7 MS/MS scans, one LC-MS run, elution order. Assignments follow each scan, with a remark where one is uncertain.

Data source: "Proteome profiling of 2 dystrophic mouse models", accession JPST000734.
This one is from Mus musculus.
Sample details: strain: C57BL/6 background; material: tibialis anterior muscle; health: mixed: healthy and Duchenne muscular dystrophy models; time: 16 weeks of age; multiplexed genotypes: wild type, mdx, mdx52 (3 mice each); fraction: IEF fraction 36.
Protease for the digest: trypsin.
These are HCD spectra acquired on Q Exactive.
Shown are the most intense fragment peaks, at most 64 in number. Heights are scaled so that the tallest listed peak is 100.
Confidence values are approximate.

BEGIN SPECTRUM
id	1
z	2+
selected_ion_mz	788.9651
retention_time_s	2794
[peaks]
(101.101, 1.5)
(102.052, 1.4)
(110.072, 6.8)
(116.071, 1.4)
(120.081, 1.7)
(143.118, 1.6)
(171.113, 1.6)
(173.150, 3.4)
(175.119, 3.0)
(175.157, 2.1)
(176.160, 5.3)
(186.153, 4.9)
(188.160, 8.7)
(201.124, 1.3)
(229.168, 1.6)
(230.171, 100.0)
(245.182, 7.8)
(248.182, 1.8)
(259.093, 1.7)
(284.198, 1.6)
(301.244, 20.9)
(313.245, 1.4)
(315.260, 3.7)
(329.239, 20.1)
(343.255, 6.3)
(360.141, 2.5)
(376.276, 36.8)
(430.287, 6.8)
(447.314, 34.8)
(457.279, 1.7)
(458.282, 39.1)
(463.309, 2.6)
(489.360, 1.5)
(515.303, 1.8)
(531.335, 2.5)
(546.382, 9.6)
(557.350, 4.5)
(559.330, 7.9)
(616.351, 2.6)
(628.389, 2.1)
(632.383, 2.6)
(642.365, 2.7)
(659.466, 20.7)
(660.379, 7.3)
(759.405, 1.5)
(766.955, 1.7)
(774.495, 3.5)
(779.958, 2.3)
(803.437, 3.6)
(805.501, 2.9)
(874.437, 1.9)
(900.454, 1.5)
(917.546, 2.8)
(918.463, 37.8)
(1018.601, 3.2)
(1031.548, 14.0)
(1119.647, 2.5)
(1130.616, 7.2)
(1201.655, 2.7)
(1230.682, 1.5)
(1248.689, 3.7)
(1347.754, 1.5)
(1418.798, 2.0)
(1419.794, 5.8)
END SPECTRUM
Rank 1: [TMT6plex]-VETTE[Methyl]DLVAK[TMT6plex] [fairly high]
Chemical formula: C64[13C]8H123N13[15N]2O23
Explained intensity: 81%
Order not shown by the fragments: none
Annotation:
| m/z | ion |
|---|---|
| 376.276 | y1 |
| 447.314 | y2 |
| 546.382 | y3 |
| 659.466 | y4 |
| 774.495 | y5 |
| 917.546 | y6 |
| 1018.601 | y7 |
| 1119.647 | y8 |
| 1248.689 | y9 |
| 329.239 | b1 |
| 458.282 | b2 |
| 559.330 | b3 |
| 660.379 | b4 |
| 803.437 | b5 |
| 918.463 | b6 |
| 1031.548 | b7 |
| 1130.616 | b8 |
| 1201.655 | b9 |
| 1230.682 | y9-H2O |
| 642.365 | b4-H2O |
| 900.454 | b6-H2O |
| 301.244 | a1 |
| 430.287 | a2 |
| 531.335 | a3 |
| 632.383 | a4 |
| 779.958 | p-H2O++ |
| 143.118 | internal VA-CO |
| 171.113 | internal VA |
| 259.093 | internal E[Methyl]D |
| 284.198 | internal LVA |
| 360.141 | internal TE[Methyl]D |
| 230.171 | whole tag |

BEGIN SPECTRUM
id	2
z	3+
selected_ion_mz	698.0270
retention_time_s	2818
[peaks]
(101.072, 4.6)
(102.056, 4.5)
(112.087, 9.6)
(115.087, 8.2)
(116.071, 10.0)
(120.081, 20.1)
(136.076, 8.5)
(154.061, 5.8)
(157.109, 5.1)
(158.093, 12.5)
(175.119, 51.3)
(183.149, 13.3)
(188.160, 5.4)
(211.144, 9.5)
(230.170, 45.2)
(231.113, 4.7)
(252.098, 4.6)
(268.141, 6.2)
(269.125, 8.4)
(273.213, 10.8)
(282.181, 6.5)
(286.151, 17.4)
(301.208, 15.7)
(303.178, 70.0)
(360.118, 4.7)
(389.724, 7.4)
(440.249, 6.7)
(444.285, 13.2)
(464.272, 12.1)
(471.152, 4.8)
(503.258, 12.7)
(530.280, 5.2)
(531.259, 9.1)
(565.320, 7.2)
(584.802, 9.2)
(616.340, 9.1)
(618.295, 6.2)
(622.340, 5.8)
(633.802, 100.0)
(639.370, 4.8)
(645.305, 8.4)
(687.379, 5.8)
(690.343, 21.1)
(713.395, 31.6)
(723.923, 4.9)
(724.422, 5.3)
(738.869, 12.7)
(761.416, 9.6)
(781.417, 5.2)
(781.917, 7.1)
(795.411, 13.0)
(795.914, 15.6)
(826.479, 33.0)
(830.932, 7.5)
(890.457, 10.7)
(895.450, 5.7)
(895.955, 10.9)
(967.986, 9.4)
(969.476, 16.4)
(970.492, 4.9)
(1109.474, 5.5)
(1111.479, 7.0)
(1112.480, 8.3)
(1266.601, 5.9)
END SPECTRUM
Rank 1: [TMT6plex]-AYTGREFDD[Dehydrated]LPLAEQR [low] / [TMT6plex]-AYTGREFD[Dehydrated]DLPLAEQR [low]
Too few site-determining ions to place the modification firmly.
Annotation, taking the likeliest candidate:
| m/z | ion |
|---|---|
| 175.119 | y1 |
| 303.178 | y2 |
| 503.258 | y4 |
| 616.340 | y5 |
| 713.395 | y6 |
| 826.479 | y7 |
| 301.208 | b1 |
| 464.272 | b2 |
| 565.320 | b3 |
| 622.340 | b4 |
| 389.724 | b5++ |
| 1266.601 | b9 |
| 633.802 | b9++ |
| 690.343 | b10++ |
| 738.869 | b11++ |
| 795.411 | b12++ |
| 830.932 | b13++ |
| 895.450 | b14++ |
| 157.109 | y1-H2O |
| 158.093 | y1-NH3 |
| 286.151 | y2-NH3 |
| 761.416 | b5-NH3 |
| 890.457 | b6-NH3 |
| 273.213 | a1 |
| 183.149 | internal LP-CO |
| 211.144 | internal LP |
| 282.181 | internal PLA |
| 360.118 | internal FDD[Dehydrated] |
| 101.072 | imm Q |
| 102.056 | imm E |
| 112.087 | imm R-NH3 |
| 120.081 | imm F |
| 136.076 | imm Y |
| 230.170 | whole tag |
| 795.914 | b12++ isotope |
| 895.955 | b14++ isotope |

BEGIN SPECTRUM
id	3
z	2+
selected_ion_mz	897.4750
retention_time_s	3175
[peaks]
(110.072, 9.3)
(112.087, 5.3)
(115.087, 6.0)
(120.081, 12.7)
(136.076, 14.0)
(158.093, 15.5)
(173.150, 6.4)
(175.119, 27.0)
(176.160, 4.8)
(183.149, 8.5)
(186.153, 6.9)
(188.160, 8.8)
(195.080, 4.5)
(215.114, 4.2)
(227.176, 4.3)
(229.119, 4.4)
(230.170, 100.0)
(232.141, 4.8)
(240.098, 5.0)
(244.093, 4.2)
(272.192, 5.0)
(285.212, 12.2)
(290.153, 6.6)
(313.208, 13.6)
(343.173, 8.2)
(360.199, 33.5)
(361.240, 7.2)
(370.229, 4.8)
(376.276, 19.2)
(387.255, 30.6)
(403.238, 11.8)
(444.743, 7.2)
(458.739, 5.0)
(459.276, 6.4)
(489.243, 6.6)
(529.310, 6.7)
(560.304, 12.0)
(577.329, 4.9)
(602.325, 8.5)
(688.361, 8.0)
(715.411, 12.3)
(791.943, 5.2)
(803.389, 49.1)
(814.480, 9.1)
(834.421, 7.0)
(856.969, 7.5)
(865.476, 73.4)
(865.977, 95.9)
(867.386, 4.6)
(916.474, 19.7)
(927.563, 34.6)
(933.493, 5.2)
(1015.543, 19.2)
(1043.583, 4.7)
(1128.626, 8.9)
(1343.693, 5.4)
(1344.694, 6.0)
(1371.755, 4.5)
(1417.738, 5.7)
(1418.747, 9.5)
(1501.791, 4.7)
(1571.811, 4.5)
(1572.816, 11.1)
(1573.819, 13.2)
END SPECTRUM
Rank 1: [TMT6plex]-M[Oxidation]GW[Trp->Kynurenin]QDIVLLEQGR [fairly high]
Chemical formula: C75[13C]4H129N20[15N]O24S
Explained intensity: 66%
Order not shown by the fragments: G2-D5
Annotation:
| m/z | ion |
|---|---|
| 175.119 | y1 |
| 232.141 | y2 |
| 360.199 | y3 |
| 489.243 | y4 |
| 602.325 | y5 |
| 715.411 | y6 |
| 814.480 | y7 |
| 927.563 | y8 |
| 1417.738 | y12 |
| 867.386 | b5 |
| 158.093 | y1-NH3 |
| 215.114 | y2-NH3 |
| 343.173 | y3-NH3 |
| 1343.693 | y11-NH3 |
| 370.229 | b2-CH4SO |
| 560.304 | b3-CH4SO |
| 688.361 | b4-CH4SO |
| 803.389 | b5-CH4SO |
| 916.474 | b6-CH4SO |
| 1015.543 | b7-CH4SO |
| 1128.626 | b8-CH4SO |
| 865.476 | p-CH4SO++ |
| 112.087 | imm R-NH3 |
| 230.170 | whole tag |
| 865.977 | p-CH4SO++ isotope |
| 1344.694 | y11-NH3 isotope |
| 1418.747 | y12 isotope |

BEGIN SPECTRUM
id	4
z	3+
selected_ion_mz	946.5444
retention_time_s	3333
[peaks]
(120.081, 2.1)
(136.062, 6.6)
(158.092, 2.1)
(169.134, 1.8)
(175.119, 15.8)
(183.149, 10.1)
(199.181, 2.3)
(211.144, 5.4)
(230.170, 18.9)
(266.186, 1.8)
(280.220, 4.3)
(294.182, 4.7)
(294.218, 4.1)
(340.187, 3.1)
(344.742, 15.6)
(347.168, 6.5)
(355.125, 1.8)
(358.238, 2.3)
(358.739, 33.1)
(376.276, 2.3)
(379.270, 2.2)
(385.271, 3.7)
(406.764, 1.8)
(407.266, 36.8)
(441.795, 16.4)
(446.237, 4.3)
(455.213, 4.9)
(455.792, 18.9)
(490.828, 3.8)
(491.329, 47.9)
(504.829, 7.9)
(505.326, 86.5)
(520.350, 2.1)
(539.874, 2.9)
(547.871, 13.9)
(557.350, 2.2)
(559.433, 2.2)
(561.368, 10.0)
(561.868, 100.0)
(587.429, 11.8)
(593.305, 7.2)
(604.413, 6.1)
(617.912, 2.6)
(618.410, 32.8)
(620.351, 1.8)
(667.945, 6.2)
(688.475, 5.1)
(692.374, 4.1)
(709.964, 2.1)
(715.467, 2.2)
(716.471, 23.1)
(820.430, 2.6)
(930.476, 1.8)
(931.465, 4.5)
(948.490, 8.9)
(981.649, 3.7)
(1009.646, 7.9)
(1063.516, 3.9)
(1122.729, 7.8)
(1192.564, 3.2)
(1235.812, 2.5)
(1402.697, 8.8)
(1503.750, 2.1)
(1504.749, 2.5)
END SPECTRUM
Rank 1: [TMT6plex]-K[TMT6plex]EPPVLIVTPLEDQQVFVGDR [high]
Chemical formula: C124[13C]8H215N29[15N]2O37
Explained intensity: 75%
Order not shown by the fragments: P10-L11, G19-D20
Annotation:
| m/z | ion |
|---|---|
| 175.119 | y1 |
| 347.168 | y3 |
| 446.237 | y4 |
| 593.305 | y5 |
| 692.374 | y6 |
| 820.430 | y7 |
| 948.490 | y8 |
| 1063.516 | y9 |
| 1192.564 | y10 |
| 1402.697 | y12 |
| 1503.750 | y13 |
| 587.429 | b1 |
| 294.218 | b1++ |
| 716.471 | b2 |
| 358.739 | b2++ |
| 407.266 | b3++ |
| 455.792 | b4++ |
| 1009.646 | b5 |
| 505.326 | b5++ |
| 1122.729 | b6 |
| 561.868 | b6++ |
| 1235.812 | b7 |
| 618.410 | b7++ |
| 667.945 | b8++ |
| 158.092 | y1-NH3 |
| 930.476 | y8-H2O |
| 931.465 | y8-NH3 |
| 559.433 | a1 |
| 688.475 | a2 |
| 981.649 | a5 |
| 183.149 | internal PL-CO |
| 211.144 | internal PL |
| 294.182 | internal PPV |
| 340.187 | internal PLE |
| 455.213 | internal PLED |
| 520.350 | internal PPVLI |
| 120.081 | imm F |
| 230.170 | whole tag |
| 1504.749 | y13 isotope |

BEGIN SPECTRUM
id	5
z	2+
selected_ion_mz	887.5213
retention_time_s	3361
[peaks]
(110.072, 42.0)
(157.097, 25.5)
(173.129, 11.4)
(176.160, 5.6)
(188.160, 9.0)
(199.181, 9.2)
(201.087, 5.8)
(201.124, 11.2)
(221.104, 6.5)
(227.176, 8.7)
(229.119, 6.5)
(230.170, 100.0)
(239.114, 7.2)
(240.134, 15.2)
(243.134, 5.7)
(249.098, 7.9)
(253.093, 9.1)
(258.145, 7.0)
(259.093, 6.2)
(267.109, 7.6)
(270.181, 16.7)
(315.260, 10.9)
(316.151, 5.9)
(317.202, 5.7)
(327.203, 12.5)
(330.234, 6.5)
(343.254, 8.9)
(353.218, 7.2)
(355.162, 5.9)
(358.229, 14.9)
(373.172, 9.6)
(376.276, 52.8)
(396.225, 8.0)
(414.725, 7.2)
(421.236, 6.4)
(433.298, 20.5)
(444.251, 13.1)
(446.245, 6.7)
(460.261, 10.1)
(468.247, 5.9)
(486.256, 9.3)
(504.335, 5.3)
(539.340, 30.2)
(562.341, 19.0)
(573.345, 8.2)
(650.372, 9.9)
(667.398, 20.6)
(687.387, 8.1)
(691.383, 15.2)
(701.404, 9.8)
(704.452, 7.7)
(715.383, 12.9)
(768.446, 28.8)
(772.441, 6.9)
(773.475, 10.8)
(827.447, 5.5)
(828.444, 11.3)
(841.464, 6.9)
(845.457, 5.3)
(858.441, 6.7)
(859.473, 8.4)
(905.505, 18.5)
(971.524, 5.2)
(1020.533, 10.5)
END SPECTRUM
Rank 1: [TMT6plex]-QLEDE[Methyl]LVSLQK[TMT6plex] [low]
Annotation:
| m/z | ion |
|---|---|
| 376.276 | y1 |
| 504.335 | y2 |
| 704.452 | y4 |
| 358.229 | b1 |
| 715.383 | b4 |
| 858.441 | b5 |
| 971.524 | b6 |
| 330.234 | a1 |
| 687.387 | a4 |
| 230.170 | whole tag |

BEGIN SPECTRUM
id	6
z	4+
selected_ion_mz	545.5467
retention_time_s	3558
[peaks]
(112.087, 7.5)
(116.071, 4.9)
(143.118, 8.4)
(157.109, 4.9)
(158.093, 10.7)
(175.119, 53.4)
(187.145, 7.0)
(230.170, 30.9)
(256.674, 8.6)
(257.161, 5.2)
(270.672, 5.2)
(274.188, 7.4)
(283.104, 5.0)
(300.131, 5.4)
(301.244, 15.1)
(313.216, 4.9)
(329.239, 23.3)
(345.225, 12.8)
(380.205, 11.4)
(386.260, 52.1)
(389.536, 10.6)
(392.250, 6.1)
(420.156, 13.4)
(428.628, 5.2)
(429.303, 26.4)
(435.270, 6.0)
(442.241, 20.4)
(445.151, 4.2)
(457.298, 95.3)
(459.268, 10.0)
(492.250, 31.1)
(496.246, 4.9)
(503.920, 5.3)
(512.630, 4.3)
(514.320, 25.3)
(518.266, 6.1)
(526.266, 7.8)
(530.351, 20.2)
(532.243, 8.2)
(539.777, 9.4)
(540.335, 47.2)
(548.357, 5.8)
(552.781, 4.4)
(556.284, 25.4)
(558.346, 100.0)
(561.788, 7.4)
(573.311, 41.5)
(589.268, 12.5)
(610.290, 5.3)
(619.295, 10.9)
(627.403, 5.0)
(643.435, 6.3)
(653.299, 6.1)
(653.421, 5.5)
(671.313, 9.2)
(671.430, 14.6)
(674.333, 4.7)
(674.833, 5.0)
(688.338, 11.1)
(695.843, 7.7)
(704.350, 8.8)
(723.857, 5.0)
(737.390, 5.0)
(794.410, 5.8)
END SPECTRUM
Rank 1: [TMT6plex]-VGATLTGIGELVLDNNAVR with a calcium ion in place of two protons (+37.947 Da) (unlocalised) [fairly high]
Annotation:
| m/z | ion |
|---|---|
| 175.119 | y1 |
| 274.188 | y2 |
| 345.225 | y3 |
| 459.268 | y4 |
| 573.311 | y5 |
| 526.266 | y9++ |
| 619.295 | y11++ |
| 704.350 | y13++ |
| 329.239 | b1 |
| 386.260 | b2 |
| 457.298 | b3 |
| 558.346 | b4 |
| 671.430 | b5 |
| 157.109 | y1-H2O |
| 158.093 | y1-NH3 |
| 257.161 | y2-NH3 |
| 442.241 | y4-NH3 |
| 556.284 | y5-NH3 |
| 610.290 | y11-H2O++ |
| 695.843 | y13-NH3++ |
| 540.335 | b4-H2O |
| 653.421 | b5-H2O |
| 301.244 | a1 |
| 429.303 | a3 |
| 530.351 | a4 |
| 643.435 | a5 |
| 300.131 | internal NNA |
| 112.087 | imm R-NH3 |
| 230.170 | whole tag |

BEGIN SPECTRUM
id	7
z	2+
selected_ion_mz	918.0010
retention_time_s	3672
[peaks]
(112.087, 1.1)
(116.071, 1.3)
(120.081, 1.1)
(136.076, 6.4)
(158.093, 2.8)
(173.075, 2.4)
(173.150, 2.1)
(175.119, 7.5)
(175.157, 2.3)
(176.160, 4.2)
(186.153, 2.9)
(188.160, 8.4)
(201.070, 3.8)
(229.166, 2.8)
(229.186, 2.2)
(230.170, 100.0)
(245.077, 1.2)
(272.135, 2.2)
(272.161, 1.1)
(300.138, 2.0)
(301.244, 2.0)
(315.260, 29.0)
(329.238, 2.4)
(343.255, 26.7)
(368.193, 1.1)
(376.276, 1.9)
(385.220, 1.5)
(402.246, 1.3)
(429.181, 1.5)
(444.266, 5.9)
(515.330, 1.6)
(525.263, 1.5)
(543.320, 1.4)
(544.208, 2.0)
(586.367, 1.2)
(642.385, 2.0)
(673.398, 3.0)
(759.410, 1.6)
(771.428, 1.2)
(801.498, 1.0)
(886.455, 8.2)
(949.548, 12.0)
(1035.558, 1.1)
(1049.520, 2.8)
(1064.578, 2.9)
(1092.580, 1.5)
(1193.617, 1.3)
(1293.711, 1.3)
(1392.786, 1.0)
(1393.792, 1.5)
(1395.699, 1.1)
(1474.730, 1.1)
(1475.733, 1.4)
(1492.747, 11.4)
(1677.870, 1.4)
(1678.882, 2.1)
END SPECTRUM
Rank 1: [TMT6plex]-LPCVEDYLSAILNR [high]
Chemical formula: C79[13C]4H136N19[15N]O24S
Explained intensity: 82%
Order not shown by the fragments: L12-N13
Annotation:
| m/z | ion |
|---|---|
| 175.119 | y1 |
| 402.246 | y3 |
| 515.330 | y4 |
| 586.367 | y5 |
| 673.398 | y6 |
| 949.548 | y8 |
| 1064.578 | y9 |
| 1193.617 | y10 |
| 1395.699 | y12 |
| 1492.747 | y13 |
| 343.255 | b1 |
| 543.320 | b3 |
| 642.385 | b4 |
| 771.428 | b5 |
| 886.455 | b6 |
| 1049.520 | b7 |
| 158.093 | y1-NH3 |
| 272.135 | y2-NH3 |
| 385.220 | y3-NH3 |
| 1474.730 | y13-H2O |
| 1475.733 | y13-NH3 |
| 315.260 | a1 |
| 173.075 | internal PC-CO |
| 201.070 | internal PC |
| 245.077 | internal ED |
| 272.161 | internal LSA |
| 300.138 | internal PCV |
| 429.181 | internal PCVE |
| 544.208 | internal PCVED |
| 112.087 | imm R-NH3 |
| 136.076 | imm Y |
| 230.170 | whole tag |